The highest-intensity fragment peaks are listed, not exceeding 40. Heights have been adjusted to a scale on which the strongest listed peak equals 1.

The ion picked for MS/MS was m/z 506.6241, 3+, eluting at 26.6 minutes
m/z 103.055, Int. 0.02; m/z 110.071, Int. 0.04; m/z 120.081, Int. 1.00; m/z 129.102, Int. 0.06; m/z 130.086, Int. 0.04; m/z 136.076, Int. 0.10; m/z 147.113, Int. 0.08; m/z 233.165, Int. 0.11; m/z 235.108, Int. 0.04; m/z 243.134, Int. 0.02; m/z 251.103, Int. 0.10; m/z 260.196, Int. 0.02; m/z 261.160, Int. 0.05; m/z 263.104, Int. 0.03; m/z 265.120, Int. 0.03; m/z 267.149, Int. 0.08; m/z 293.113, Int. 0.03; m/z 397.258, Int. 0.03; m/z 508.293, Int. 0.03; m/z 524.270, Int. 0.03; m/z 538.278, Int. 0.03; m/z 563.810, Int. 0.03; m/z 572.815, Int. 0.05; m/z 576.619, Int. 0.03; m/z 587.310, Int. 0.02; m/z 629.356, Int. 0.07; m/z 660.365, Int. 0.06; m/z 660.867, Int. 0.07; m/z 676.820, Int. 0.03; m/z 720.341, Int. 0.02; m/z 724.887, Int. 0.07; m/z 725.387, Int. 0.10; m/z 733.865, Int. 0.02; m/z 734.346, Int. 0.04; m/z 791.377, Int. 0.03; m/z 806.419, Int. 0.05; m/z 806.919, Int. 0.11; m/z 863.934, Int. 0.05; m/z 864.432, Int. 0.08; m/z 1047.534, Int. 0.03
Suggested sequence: FLIEEGQDKVLVK
Estimated confidence: probable
Not ruled out: nothing close
Monoisotopic mass: 1516.8501 Da | Mass error: +0.2 ppm | Bonds covered: 4 of 12 | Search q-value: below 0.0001 | Protein: GreA/GreB family elongation factor (Amuc_0531, B2UNZ9) | Protein's organism: Akkermansia muciniphila | Neutral mass: 1516.850 Da
Peak annotations:
* 120.081 = imm. F
* 129.102 = y1-H2O
* 130.086 = y1-NH3
* 147.113 = y1
* 233.165 = a2
* 243.134 = IE internal
* 261.160 = b2
* 508.293 = y9²⁺
* 563.810 = y10-H2O²⁺
* 572.815 = y10²⁺
* 629.356 = y11²⁺

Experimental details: Sample source (organism): Akkermansia muciniphila ATCC BAA-835. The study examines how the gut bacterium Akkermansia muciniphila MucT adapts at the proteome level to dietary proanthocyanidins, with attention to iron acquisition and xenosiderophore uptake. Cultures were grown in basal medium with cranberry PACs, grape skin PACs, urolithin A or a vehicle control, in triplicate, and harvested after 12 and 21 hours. Sample details: strain: MucT (ATCC BAA-835); material: cells; medium: basal medium; treatment: vehicle control; time: 12 h. enzyme=trypsin. The spectra come from Orbitrap Exploris 480, and fragmentation was by HCD.